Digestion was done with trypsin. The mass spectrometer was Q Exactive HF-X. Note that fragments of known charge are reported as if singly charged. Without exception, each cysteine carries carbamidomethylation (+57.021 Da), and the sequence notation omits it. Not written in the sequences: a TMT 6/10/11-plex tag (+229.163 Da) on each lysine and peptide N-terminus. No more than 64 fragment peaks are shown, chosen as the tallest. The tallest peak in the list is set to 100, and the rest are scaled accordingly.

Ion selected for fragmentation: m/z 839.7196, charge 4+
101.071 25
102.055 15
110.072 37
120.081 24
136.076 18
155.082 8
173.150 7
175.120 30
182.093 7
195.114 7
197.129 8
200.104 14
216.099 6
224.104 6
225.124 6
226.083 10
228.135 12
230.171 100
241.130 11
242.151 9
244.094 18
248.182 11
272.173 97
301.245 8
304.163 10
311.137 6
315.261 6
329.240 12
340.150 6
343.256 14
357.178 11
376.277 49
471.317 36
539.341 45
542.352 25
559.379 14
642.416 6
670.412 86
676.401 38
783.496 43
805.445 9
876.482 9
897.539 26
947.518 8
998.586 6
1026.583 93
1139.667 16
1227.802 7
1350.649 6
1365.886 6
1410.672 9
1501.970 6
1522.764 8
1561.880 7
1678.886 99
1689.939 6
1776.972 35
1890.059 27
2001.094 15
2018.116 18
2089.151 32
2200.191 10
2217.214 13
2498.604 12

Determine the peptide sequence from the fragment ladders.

At charge 4+, a precursor m/z of 839.7196 gives a neutral mass of 3354.849 Da.

Stepping through the y ions from the C-terminus, beginning from water plus a proton (19.018):
y1 376.277: +357.259 = K(+229.16)
y2 539.341: +163.064 = Y
y3 676.401: +137.060 = H
y4 805.445: +129.044 = E
y5 876.482: +71.037 = A
y6 947.518: +71.036 = A
y(n) 1561.880: +614.362 = a stretch of undetermined residues
y(n) 1689.939: +128.059 = Q
y(n) 1776.972: +87.033 = S
y(n) 1890.059: +113.087 = L/I
y(n) 2018.116: +128.057 = Q
y(n) 2089.151: +71.035 = A
y(n) 2217.214: +128.063 = Q
The last y ion falls 1138.64 short of MH+, which corresponds to a stretch of undetermined residues

b series, N-terminal residue first, counted from a proton (1.007):
b1 343.256: +342.249 = L/I with the terminal +229.16
b2 471.317: +128.061 = Q
b3 542.352: +71.035 = A
b4 670.412: +128.060 = Q
b5 783.496: +113.084 = L/I
b6 897.539: +114.043 = N
b7 1026.583: +129.044 = E
b8 1139.667: +113.084 = L/I

Result: LQAQLNELQAQLSQ{614.362}AAEHYK, incomplete where a mass is shown. Mass does not tell L from I, so L stands for either.

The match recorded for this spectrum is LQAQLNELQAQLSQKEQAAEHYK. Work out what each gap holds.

The gap of 614.362 is K[TMT6plex]EQ, calculated 614.359.
Calculated mass 3354.850 Da; observed 3354.849 Da.

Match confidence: 0.99
Fragment matches: y1 (376.28), y2 (539.34), y3 (676.40), y4 (805.45), y5 (876.48), y6 (947.52), y9 (1561.88), y10 (1689.94), y11 (1776.97), y12 (1890.06), y13 (2018.12), y14 (2089.15), y15 (2217.21), b1 (343.26), b2 (471.32), b3 (542.35), b4 (670.41), b5 (783.50), b6 (897.54), b7 (1026.58), b8 (1139.67), y13-NH3 (2001.09), y15-NH3 (2200.19), a1 (315.26), a4 (642.42), a7 (998.59), int. QA (200.10), int. SQ (216.10), int. NE-H2O (226.08), int. LN (228.14), int. QL (242.15), int. NE (244.09), int. LNE (357.18), imm. Q (101.07), imm. E (102.06), imm. H (110.07), imm. Y (136.08), tag ion (230.17)